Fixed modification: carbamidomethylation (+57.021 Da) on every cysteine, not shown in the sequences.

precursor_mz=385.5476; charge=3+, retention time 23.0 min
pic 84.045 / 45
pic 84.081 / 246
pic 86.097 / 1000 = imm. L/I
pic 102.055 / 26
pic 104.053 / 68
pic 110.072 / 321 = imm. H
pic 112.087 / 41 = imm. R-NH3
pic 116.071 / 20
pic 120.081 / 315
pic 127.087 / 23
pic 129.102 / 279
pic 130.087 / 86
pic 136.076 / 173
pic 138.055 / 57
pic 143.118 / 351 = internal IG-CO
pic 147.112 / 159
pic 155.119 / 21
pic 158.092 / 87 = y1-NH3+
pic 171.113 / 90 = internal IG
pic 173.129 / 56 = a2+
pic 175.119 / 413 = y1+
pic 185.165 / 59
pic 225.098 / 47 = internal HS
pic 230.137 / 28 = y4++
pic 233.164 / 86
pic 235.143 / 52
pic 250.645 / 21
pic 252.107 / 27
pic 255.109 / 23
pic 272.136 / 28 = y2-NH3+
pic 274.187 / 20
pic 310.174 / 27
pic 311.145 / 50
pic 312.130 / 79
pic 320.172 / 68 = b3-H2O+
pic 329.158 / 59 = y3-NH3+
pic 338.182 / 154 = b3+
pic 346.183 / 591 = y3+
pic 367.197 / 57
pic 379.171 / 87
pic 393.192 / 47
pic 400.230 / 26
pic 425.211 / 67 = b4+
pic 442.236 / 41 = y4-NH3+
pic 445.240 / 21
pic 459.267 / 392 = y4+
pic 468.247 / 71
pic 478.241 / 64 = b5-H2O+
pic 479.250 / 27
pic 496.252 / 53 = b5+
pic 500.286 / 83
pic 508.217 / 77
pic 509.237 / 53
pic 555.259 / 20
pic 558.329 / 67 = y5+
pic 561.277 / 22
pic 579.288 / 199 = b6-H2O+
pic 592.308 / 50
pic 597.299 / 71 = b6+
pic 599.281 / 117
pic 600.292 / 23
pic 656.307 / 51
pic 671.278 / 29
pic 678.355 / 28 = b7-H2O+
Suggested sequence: SLHSATVIGNR
ID confidence: 99%
Elemental formula: C48H83N17O16
Error: +0.5 ppm
Intensity explained: 60%
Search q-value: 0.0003
Protein match: Host cell factor Kelch-repeats domain-containing protein (DPMN_005634, A0A9D4MQ12)
Residues: 245-255
Order taken from the database: S1-H3, G9-N10

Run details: Species of origin: Dreissena polymorpha. The study looks for immune proteins of the zebra mussel Dreissena polymorpha by exposing pooled hemolymph ex vivo for 4 h to the protozoan Cryptosporidium parvum or to RNA poly I:C (a virus mimic), against unexposed controls. Hemocytes and plasma were analysed separately by label-free shotgun proteomics, with five replicates per condition and compartment. Enzyme used for proteolysis: trypsin. Mass spectrometer: Q Exactive HF.